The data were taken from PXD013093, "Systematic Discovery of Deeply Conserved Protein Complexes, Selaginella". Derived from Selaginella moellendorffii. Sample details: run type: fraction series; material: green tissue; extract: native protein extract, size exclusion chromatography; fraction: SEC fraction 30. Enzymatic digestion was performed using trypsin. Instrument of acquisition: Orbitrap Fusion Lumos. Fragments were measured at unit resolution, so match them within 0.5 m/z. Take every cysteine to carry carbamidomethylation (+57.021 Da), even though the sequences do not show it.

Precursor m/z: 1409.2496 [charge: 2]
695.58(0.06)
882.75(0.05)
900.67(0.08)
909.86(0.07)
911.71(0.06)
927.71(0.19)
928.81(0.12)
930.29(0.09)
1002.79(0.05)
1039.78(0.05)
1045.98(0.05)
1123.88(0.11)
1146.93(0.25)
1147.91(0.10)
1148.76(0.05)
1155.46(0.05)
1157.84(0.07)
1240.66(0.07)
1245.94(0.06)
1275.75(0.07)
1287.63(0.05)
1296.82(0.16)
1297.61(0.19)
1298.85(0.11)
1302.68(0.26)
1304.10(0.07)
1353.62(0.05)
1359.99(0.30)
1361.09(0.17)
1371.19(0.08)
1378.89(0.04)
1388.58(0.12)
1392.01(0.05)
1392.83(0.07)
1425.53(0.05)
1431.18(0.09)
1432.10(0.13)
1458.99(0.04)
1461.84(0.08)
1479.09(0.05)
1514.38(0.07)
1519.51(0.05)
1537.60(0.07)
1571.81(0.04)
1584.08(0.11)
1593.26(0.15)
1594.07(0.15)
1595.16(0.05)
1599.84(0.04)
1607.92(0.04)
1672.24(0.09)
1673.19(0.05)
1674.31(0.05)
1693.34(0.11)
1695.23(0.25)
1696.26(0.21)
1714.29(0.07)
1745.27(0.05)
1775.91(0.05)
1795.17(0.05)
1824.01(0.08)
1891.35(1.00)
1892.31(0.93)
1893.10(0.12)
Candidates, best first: {"ILGQW[+31.9898]SPIPVTYAGGVTSLEDLDLIK": 0.35}
Precursor neutral mass: 2816.485 Da
Peak labels: 1891.35 (y18), 1892.31 (y18 M+1), 1359.99 (y13), 1302.68 (y12), 1146.93 (y10), 1695.23 (y16), 1696.26 (y16 M+1), 927.71 (b8), 1361.09 (y13 M+1), 928.81 (b8 M+1), 1123.88 (b10), 1147.91 (y10 M+1), 1431.18 (y14), 1672.24 (b16), 1371.19 (b12-NH3), 909.86 (b8-H2O), 1245.94 (y11), 1673.19 (b16 M+1), 1002.79 (y19(2+)), 1745.27 (a17), 1045.98 (y9), 1458.99 (b13)